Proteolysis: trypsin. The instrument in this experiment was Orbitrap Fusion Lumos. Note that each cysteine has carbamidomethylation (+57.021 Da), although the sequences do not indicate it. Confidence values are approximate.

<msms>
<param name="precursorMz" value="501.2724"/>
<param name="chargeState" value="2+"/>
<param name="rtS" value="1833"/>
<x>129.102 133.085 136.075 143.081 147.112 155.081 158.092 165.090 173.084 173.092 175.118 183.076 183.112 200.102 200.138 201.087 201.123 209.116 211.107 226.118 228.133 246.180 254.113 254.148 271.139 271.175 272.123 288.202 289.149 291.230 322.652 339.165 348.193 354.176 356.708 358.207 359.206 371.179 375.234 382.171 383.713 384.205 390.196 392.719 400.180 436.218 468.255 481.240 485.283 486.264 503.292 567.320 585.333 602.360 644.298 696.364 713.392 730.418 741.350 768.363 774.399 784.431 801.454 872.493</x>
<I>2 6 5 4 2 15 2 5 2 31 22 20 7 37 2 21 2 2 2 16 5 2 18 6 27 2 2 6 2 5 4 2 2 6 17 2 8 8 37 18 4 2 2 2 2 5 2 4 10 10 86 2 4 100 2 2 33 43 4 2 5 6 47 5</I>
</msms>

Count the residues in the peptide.
Length: 9 residues.

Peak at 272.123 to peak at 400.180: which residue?
Difference 128.057, in line with glutamine (Q) (residue mass 128.059).

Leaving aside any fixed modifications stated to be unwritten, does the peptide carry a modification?
Modifications to report: none.

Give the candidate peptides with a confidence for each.
EAAQVQSIR 99%

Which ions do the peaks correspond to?
int(AA) = 143.081, y1-NH3 = 158.092, a2 = 173.092, y1 = 175.118, b2-H2O = 183.076, int(SI-H2O) = 183.112, int(AQ) = 200.102, int(QV-CO) = 200.138, b2 = 201.087, int(SI) = 201.123, int(QV) = 228.133, b3-H2O = 254.113, int(AAQ) = 271.139, y2-NH3 = 271.175, b3 = 272.123, y2 = 288.202, y6-H2O²⁺ = 356.708, y3-NH3 = 358.207, y3 = 375.234, b4-H2O = 382.171, y7-NH3²⁺ = 392.719, b4 = 400.180, b5-H2O = 481.240, y4-H2O = 485.283, y4-NH3 = 486.264, y4 = 503.292, y5-NH3 = 585.333, y5 = 602.360, y6-NH3 = 713.392, y6 = 730.418, y7-NH3 = 784.431, y7 = 801.454, y8 = 872.493

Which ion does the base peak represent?
Peak at m/z 602.360, assigned y5: the last 5 residues (VQSIR), charge 1+.